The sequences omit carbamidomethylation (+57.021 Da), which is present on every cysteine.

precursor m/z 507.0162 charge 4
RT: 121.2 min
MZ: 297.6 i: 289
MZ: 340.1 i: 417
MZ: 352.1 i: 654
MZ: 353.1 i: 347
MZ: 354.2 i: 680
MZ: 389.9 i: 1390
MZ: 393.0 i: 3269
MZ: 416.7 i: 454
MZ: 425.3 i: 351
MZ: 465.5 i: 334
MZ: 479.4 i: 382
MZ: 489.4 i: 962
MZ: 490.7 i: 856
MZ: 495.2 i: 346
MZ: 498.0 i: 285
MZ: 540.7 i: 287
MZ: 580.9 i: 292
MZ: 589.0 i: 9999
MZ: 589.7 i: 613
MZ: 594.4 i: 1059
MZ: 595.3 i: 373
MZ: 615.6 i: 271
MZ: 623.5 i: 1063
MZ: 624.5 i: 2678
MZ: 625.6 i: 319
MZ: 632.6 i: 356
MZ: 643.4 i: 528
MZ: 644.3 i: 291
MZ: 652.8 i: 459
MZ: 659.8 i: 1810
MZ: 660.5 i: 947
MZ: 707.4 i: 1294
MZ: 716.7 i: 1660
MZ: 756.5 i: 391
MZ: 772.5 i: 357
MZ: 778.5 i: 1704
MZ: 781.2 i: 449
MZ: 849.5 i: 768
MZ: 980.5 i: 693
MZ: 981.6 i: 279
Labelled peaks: 643.4 is y4 | 756.5 is y5 +I | 980.5 is y7 +SH | 490.7 is y7++ | 589.0 is y9++ +PV | 393.0 is y9+++ | 624.5 is y10++ +A | 659.8 is y11++ +A | 716.7 is y12++ +L | 781.2 is y13++ +E | 623.5 is y16+++ +GHI | 352.1 is b3 +[Delta:H(2)C(2)]-MGH | 594.4 is b5 +IE | 707.4 is b6 +L | 354.2 is b6++ | 778.5 is b7 +A | 389.9 is b7++ | 849.5 is b8 +A | 425.3 is b8++ | 595.3 is b5 13C | 644.3 is y4 13C | 981.6 is y7 13C
ID: [Delta:H(2)C(2)]-MGHIELAAPVSHIWYFK - likely
Precursor neutral mass: 2024.036 Da

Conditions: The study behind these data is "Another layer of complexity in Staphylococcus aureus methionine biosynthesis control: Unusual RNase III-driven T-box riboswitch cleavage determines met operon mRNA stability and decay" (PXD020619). The sample analysed here came from Staphylococcus aureus subsp. aureus str. Newman. The peptides come from proteins digested with trypsin. These are CID spectra. Fragment tolerance: 0.5 m/z.